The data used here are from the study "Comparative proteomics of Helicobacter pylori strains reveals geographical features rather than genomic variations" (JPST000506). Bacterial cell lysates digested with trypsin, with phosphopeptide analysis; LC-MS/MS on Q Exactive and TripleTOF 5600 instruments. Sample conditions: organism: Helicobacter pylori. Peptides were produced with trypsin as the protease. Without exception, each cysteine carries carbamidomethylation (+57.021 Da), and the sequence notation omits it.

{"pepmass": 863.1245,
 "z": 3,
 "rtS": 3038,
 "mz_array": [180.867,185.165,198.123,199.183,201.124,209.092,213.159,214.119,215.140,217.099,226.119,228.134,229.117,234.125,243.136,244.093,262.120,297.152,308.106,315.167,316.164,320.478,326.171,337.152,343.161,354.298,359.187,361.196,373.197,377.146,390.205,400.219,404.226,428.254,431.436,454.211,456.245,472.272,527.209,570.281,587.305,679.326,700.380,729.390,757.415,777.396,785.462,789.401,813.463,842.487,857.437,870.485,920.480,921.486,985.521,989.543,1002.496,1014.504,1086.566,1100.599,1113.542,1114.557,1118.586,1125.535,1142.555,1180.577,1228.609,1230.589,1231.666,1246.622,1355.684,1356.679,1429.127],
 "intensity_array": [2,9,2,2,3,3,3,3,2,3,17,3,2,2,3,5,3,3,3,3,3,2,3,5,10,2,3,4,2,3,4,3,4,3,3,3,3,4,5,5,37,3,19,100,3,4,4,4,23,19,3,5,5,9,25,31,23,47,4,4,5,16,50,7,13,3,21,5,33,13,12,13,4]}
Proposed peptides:
1. RMALDLLGDENKIEFIPVEASAR | 99%
Modifications: none | Calculated monoisotopic mass: 2586.3476 Da | Precursor mass error: +1.6 ppm | Matched intensity: 63% | Cleavages seen: 15 of 22 | Observed mass: 2586.352 Da | Order not fixed by the main ion series: R1-A3, P17-E19, A20-R23
Interpreted peaks: 201.124 [internal LD-28]; 215.140 [internal IE-28]; 229.117 [internal LD]; 243.136 [internal IE]; 244.093 [internal EN]; 316.164 [y3-17]; 326.171 [internal PVE]; 359.187 [b3]; 390.205 [internal IEF]; 404.226 [y4]; 472.272 [b4]; 570.281 [b5-17]; 587.305 [b5]; 700.380 [b6]; 729.390 [y7]; 813.463 [b7]; 842.487 [y8]; 857.437 [prec-17^3+]; 870.485 [b8]; 921.486 [b16-17^2+]; 985.521 [b9]; 989.543 [y9]; 1086.566 [a10]; 1114.557 [b10]; 1118.586 [y10]; 1228.609 [b11]; 1231.666 [y11]; 1356.679 [b12]